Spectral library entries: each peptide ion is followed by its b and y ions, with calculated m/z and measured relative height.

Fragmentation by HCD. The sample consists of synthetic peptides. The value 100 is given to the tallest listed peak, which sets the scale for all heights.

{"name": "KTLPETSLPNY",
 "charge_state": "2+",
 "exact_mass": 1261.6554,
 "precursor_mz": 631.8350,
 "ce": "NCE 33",
 "x": [182.08,230.15,296.12,343.23,393.18,440.29,506.26,569.33,593.29,670.38,757.41,870.49,920.44,967.55,1081.59],
 "intensity": [19,2,22,12,100,1,5,5,1,5,23,63,4,2,11],
 "annotation": ["y1+","b2+","y2+","b3+","y3+","b4+","y4+","b5+","y5+","b6+","b7+","b8+","y8+","b9+","b10+"]}

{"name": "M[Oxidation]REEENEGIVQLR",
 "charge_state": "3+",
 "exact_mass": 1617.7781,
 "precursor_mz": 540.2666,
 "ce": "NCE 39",
 "x": [175.12,258.17,288.20,304.14,403.16,416.26,433.19,467.68,515.33,562.23,628.41,685.44,691.27,805.31,814.48,934.36,991.38],
 "intensity": [22,3,12,1,1,31,4,3,100,12,18,50,18,18,8,3,14],
 "annotation": ["y1+","y4++","y2+","b2+","b6++","y3+","b3+","b7++","y4+","b4+","y5+","y6+","b5+","b6+","y7+","b7+","b8+"]}

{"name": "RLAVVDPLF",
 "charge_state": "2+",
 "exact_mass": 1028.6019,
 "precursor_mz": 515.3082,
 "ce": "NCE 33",
 "x": [166.09,270.19,279.17,327.70,341.23,376.22,440.30,539.37,654.39,751.45,864.53],
 "intensity": [22,2,3,2,1,14,12,13,100,23,18],
 "annotation": ["y1+","b2+","y2+","b6++","b3+","y3+","b4+","b5+","b6+","b7+","b8+"]}